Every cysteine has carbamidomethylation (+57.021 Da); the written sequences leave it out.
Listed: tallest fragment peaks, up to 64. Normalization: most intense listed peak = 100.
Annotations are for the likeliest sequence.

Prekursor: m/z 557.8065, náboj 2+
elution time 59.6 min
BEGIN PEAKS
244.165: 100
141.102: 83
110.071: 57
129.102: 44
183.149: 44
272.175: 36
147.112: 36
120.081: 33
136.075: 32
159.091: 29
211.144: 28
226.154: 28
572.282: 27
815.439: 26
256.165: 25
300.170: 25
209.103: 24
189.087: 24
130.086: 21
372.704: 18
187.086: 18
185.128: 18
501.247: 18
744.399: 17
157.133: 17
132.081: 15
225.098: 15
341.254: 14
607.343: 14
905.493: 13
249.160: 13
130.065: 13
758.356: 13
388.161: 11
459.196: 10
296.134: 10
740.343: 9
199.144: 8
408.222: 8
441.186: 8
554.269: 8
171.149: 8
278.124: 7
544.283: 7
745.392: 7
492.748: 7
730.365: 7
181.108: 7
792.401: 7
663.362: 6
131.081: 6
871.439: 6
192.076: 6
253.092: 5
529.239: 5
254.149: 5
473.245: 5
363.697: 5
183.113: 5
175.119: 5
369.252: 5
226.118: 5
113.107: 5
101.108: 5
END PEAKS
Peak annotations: 147.112 y1, 244.165 y2, 607.343 y5, 744.399 y6, 372.704 y6^2+, 815.439 y7, 408.222 y7^2+, 300.170 b2, 758.356 b6, 871.439 b7, 129.102 y1-18, 130.086 y1-17, 226.154 y2-18, 363.697 y6-18^2+, 492.748 y8-17^2+, 740.343 b6-18, 272.175 a2, 730.365 a6, 181.108 int(AH-28), 183.149 int(LP-28), 209.103 int(AH), 211.144 int(LP), 225.098 int(HS), 278.124 int(AHS-18), 296.134 int(AHS), 388.161 int(HSY), 459.196 int(AHSY), 501.247 int(HSYL), 101.108 imm. K, 110.071 imm. H, 136.075 imm. Y, 159.091 imm. W
Candidates:
1) LWAHSYLPK [99%]
Modified residues: none | Mass error: +1.2 ppm | Intensity explained: 63% | Bond coverage: 6 of 8 | Neutral mass: 1113.598 Da | Residues whose order the peaks leave open: L1-W2, S5-Y6

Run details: Species: Saccharomycopsis capsularis. Sample details: strain: CBS7262; material: cells; time: vegetative growth, 3 days; medium: YPD agar. Proteins were subjected to digestion with trypsin. The measurements used Q Exactive as the mass spectrometer and HCD for fragmentation.